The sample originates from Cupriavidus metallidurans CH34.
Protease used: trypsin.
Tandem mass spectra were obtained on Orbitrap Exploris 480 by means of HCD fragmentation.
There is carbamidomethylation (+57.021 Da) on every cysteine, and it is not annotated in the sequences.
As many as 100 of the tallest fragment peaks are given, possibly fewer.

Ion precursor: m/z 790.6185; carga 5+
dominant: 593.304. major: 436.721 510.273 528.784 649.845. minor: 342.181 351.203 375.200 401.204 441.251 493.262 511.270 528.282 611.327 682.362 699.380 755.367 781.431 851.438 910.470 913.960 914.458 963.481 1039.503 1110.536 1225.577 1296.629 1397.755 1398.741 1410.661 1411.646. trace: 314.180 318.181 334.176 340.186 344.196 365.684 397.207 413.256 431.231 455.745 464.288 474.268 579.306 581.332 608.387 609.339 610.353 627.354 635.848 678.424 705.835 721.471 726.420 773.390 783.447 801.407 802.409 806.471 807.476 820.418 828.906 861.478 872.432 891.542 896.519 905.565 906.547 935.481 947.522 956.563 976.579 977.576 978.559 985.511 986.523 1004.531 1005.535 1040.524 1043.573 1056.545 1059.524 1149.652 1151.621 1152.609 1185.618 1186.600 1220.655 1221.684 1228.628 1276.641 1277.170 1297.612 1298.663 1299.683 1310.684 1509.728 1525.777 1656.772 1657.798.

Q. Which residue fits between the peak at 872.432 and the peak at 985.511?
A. A difference of 113.079 is observed; it matches leucine or isoleucine (L/I), residue mass 113.084.

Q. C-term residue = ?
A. That is arginine (R).

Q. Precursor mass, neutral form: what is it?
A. With 1.00728 as the proton mass, (m/z − 1.00728) × 5 = 3948.056 Da.

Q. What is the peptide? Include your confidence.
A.
- HVDVAHAAALAELVPPFVSVVGLFVNADAEEVAHVAER - very high

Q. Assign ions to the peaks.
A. 375.20 = y3, 474.27 = y4, 611.33 = y5, 682.36 = y6, 781.43 = y7, 910.47 = y8, 455.75 = y8^2, 1039.50 = y9, 1110.54 = y10, 1225.58 = y11, 1296.63 = y12, 1410.66 = y13, 705.84 = y13^2, 1509.73 = y14, 755.37 = y14^2, 1656.77 = y15, 828.91 = y15^2, 913.96 = y17^2, 963.48 = y18^2, 1276.64 = y24^2, 851.44 = y24^3, 365.68 = b7^2, 801.41 = b8, 401.20 = b8^2, 872.43 = b9, 436.72 = b9^2, 985.51 = b10, 493.26 = b10^2, 1056.55 = b11, 528.78 = b11^2, 1185.62 = b12, 593.30 = b12^2, 1298.66 = b13, 649.85 = b13^2, 1397.76 = b14, 699.38 = b14^2, 1220.66 = b24^2, 318.18 = int(GLF), 342.18 = int(PPF), 344.20 = int(PFV), 441.25 = int(VPPF), 528.28 = int(PPFVS), 802.41 = b8 M+1, 914.46 = y17^2 M+1, 986.52 = b10 M+1
Likely co-fragmented peptide: GYLPIEGIAAYDQAVQTLLFGK, charge 3, m/z 789.76; its peaks: 334.18 = b3, 351.20 = y3, 431.23 = b4, 464.29 = y4, 806.47 = y7, 976.58 = y9